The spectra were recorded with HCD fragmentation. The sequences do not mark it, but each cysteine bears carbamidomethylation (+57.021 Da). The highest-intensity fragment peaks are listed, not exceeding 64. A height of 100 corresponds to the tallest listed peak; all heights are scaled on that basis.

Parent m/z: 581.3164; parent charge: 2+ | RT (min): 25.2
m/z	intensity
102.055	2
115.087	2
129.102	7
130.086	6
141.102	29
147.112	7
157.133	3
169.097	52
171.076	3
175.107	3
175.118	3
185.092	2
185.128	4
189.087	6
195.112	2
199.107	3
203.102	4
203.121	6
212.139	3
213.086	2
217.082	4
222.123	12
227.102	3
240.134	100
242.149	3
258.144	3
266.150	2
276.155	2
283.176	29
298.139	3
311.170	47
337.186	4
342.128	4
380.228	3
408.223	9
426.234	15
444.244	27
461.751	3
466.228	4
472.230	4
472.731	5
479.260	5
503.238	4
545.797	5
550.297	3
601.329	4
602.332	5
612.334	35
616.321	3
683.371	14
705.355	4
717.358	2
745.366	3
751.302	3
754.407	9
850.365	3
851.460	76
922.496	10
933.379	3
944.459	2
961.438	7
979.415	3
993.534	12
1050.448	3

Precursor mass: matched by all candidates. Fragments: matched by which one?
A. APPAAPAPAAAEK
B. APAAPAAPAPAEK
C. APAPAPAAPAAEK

It's B: APAAPAAPAPAEK. Number of matched b and y ions: 9 for A, 18 for B and 11 for C.

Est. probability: 99%
Fragment assignments:
mz,ion
240.134,b3
851.460,y9
169.097,b2
311.170,b4
612.334,y6
141.102,a2
283.176,a4
444.244,y4
426.234,y9^2
683.371,y7
222.123,b3-H2O
993.534,y11
922.496,y10
754.407,y8
408.223,b5
129.102,y1-H2O
147.112,y1
130.086,y1-NH3
545.797,y12^2
479.260,b6
337.186,int PAAP
466.228,int PAPAE
212.139,a3
298.139,int PAE
258.144,y2-H2O
461.751,y10^2
380.228,a5
550.297,b7
266.150,int PAP
276.155,y2
102.055,imm(E)